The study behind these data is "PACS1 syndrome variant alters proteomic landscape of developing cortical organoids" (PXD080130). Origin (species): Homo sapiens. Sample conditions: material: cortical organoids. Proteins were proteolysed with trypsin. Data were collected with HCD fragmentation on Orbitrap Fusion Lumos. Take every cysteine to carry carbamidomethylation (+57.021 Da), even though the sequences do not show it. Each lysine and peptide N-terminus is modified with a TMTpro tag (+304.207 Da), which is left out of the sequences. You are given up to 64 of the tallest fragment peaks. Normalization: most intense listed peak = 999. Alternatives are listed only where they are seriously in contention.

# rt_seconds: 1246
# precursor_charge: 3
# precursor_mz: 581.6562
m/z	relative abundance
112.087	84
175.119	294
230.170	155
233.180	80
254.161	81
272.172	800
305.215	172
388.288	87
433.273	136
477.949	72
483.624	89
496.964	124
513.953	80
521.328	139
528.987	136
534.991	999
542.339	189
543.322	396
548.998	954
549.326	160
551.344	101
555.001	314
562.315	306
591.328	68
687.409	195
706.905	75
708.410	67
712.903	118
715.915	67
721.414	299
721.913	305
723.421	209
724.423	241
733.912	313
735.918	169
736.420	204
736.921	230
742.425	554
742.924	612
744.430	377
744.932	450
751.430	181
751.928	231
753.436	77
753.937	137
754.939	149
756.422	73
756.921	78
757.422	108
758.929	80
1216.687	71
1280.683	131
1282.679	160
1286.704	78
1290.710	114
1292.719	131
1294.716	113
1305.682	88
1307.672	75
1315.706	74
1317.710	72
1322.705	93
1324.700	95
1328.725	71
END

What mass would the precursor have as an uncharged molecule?
1741.947 Da, the result of (m/z minus 1.00728) times 3.

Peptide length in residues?
9 residues.

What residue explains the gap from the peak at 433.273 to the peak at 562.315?
Between the peaks lies a gap of 129.042, matching glutamate (E), for which the residue mass is 129.043.

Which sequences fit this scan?
QEGPRKS[+79.9663]PR (prob. 99%)

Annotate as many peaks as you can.
y1 (175.119); y2 (272.172); y7(2+) (591.328); b1 (433.273); b2 (562.315); y2-H2O (254.161); y7-H3PO4(2+) (542.339); b7-H3PO4(2+) (687.409); prec-H3PO4(3+) (548.998); imm(R-NH3) (112.087); whole tag (305.215)

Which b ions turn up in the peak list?
b1 and b2.

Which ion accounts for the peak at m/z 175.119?
Assignment for m/z 175.119: y1, i.e. the last residue (R), charge 1+.

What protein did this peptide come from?
Transcription factor 20 (TCF20, Q9UGU0), residues 1116 to 1124.

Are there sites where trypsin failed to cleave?
Missed cleavage count: 2; located after R5 and K6.